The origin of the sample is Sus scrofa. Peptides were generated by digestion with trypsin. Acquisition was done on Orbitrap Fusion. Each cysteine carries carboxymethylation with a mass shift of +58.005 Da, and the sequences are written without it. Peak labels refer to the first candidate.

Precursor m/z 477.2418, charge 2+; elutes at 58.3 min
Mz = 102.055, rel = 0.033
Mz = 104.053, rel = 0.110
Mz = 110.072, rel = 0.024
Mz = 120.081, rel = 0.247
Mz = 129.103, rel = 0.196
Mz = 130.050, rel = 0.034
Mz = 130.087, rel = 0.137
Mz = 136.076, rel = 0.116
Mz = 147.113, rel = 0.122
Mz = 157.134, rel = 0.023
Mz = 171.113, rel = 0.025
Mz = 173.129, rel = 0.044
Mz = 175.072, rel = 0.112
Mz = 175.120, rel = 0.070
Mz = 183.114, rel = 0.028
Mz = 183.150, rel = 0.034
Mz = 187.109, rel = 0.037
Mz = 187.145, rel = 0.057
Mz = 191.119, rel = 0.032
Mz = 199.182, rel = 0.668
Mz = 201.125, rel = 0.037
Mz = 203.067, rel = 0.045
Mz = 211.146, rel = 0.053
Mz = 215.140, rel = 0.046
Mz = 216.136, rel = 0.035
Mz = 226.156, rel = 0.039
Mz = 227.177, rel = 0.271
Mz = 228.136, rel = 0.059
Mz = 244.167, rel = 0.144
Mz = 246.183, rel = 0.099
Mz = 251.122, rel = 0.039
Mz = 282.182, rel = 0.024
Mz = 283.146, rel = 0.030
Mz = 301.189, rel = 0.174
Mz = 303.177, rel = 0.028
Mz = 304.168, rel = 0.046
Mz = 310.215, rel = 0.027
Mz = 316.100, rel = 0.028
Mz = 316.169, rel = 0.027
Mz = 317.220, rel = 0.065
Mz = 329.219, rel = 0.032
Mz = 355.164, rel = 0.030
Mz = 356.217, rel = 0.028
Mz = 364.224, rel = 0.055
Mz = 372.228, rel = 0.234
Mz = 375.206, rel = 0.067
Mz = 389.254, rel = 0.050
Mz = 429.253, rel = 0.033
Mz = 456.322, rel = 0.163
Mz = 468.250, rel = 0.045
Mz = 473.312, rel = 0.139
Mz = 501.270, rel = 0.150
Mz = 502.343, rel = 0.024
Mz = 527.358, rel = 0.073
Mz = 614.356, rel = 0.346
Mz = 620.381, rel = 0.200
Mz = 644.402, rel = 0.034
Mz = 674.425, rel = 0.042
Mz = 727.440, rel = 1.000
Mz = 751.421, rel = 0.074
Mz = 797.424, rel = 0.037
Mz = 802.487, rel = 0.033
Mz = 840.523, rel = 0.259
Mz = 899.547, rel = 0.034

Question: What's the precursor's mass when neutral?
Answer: Multiplying (m/z − 1.00728) by 2 gives a neutral mass of 952.469 Da.

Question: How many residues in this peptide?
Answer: A total of 9 residues.

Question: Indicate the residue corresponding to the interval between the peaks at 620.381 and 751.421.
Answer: The spacing comes out at 131.040. That corresponds to methionine (M), residue mass 131.040.

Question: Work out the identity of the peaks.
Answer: y1 147.11 | y2 246.18 | y3 317.22 | y5 473.31 | y6 620.38 | y7 751.42 | b2 203.07 | y1-18 129.10 | y1-17 130.09 | b3-18 316.10 | a2 175.07 | internal GVA 228.14 | internal FGV 304.17 | internal FGVA 375.21 | Imm-M 104.05 | Imm-F 120.08

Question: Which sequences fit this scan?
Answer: DSMFGVAVK
Match confidence: confident

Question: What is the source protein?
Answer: Integrin alpha-6 (A0A8D0U0F9), residues 413 to 421; number of other genes with the same peptide: 34.

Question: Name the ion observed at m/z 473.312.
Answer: m/z: 473.312 | Ion: y5 | Description: the last 5 residues (GVAVK), charge 1+

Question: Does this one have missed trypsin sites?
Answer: Count: 0.